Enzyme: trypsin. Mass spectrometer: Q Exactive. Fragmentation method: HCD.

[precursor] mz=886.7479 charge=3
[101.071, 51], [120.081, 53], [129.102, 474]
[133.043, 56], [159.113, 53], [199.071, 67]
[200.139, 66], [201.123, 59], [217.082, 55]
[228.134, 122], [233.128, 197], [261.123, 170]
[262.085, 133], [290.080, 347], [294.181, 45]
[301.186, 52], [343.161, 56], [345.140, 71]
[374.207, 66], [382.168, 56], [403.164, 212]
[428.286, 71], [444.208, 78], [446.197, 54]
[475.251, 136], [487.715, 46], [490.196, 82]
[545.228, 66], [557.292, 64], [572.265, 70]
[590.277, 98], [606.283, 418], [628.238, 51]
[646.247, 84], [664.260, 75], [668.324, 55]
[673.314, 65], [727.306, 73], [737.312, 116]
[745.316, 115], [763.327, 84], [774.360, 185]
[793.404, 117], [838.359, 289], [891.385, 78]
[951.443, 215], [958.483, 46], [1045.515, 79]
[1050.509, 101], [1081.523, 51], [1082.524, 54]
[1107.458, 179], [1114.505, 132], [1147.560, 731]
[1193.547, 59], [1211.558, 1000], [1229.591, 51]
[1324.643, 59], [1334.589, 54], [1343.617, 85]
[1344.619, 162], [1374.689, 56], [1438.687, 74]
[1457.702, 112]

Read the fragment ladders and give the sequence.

The 3+ precursor ion, m/z 886.7479, has neutral mass 2657.222 Da.

y ladder as read from the C-terminus, with water plus a proton (19.018) as the base:
y? 301.186: +282.168 = residues left unassigned
y? 475.251: +174.065 = tentatively S + S
y? 590.277: +115.026 = D
y? 737.312: +147.035 = M(+15.99)
y? 838.359: +101.047 = T
y? 951.443: +113.084 = L/I
y? 1114.505: +163.062 = Y
y? 1211.558: +97.053 = P
y? 1324.643: +113.085 = L/I
y? 1438.687: +114.044 = N
The whole peptide (MH+) lies 1219.54 above the last y ion, matching residues left unassigned

Beginning at a proton (1.007), read the b ions from the N-terminus:
b2 290.080: +289.073 = a gap that could be C(+57.02) + E
b3 403.164: +113.084 = L/I
b4 490.196: +87.032 = S
b6 664.260: +174.064 = tentatively S + S
b7 763.327: +99.067 = V
b8 891.385: +128.058 = Q
b10 1107.458: +216.073 = a gap that could be D + T, or E + S
b12 1334.589: +227.131 = a gap that could be A + R, or L/I + N, or Q + V

Across the two ladders, b 1107.458 to the complement of y 1438.687: 113.09 = L/I

Together the steps give [289.073]LS[174.064]VQ[216.073]LNLPYLTM[+15.9949]D[174.065][282.168], with each open stretch written as its mass. I and L are not distinguished.

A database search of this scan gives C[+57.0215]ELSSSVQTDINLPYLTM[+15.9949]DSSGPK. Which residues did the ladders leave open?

289.073 = C[+57.0215]E (calculated 289.073)
174.064 = SS (calculated 174.064)
216.073 = TD (calculated 216.075)
174.065 = SS (calculated 174.064)
282.168 = GPK (calculated 282.169)
The whole peptide comes to 2657.220 Da, against 2657.222 measured.

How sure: almost certain
Fragment annotation: 1211.56: y11 | 1147.56: y11-CH4SO | 129.10: y1-H2O | 606.28: y11^2 | 290.08: b2 | 838.36: y8 | 951.44: y9 | 403.16: b3 | 233.13: PY-CO internal | 774.36: y8-CH4SO | 1107.46: b10 | 261.12: PY internal | 475.25: y5 | 262.09: a2 | 1114.51: y10 | 228.13: VQ internal | 737.31: y7 | 745.32: b7-H2O | 1050.51: y10-CH4SO | 590.28: y6 | 646.25: b6-H2O | 763.33: b7 | 490.20: b4 | 891.39: b8 | 444.21: VQTD internal | 664.26: b6 | 1438.69: y13 | 345.14: QTD internal | 572.27: y6-H2O | 199.07: TD-H2O internal | 374.21: LPY internal | 200.14: VQ-CO internal | 673.31: y7-CH4SO | 1193.55: y11-H2O | 1324.64: y12 | 201.12: LS internal | 1374.69: y13-CH4SO | 343.16: DIN internal | 133.04: a1 | 217.08: TD internal | 1334.59: b12 | 301.19: y3 | 101.07: imm Q